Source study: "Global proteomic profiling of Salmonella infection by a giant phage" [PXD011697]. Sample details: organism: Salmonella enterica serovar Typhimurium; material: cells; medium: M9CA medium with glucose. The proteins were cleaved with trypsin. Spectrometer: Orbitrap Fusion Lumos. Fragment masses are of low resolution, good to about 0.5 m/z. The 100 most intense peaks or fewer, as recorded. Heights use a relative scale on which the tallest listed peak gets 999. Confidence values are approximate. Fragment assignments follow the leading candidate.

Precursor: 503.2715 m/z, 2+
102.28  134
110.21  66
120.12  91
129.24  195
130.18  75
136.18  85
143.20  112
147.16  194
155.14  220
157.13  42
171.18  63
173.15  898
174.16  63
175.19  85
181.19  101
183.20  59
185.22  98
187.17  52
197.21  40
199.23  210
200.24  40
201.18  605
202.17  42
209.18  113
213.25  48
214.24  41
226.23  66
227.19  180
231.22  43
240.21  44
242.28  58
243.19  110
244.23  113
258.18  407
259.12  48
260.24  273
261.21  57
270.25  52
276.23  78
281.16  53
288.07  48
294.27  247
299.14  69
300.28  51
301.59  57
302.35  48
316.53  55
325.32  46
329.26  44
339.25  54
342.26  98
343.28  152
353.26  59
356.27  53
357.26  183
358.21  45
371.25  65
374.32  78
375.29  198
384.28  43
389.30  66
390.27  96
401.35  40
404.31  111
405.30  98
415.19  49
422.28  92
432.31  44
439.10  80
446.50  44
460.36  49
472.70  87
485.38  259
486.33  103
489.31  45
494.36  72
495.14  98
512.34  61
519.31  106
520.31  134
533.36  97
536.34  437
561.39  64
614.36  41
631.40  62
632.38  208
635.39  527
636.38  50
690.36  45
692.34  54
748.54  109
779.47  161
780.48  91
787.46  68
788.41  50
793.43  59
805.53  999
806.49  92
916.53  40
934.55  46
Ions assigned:
* 147.16 = y1
* 294.27 = y2
* 422.28 = y3
* 536.34 = y4
* 635.39 = y5
* 748.54 = y6
* 805.53 = y7
* 934.55 = y8
* 201.18 = b2
* 258.18 = b3
* 371.25 = b4
* 129.24 = y1-H2O
* 276.23 = y2-H2O
* 404.31 = y3-H2O
* 519.31 = y4-NH3
* 916.53 = y8-H2O
* 183.20 = b2-H2O
* 240.21 = b3-H2O
* 353.26 = b4-H2O
* 173.15 = a2
* 343.28 = a4
* 120.12 = immonium F
* 636.38 = y5 isotope
* 806.49 = y7 isotope
Peptide matches:
1) AEGLVNQFK 99%
Mods: none
Monoisotopic mass: 1004.5291 Da
Error: -0.6 ppm
Bonds covered: 8 of 8
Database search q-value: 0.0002
Neutral mass: 1004.528 Da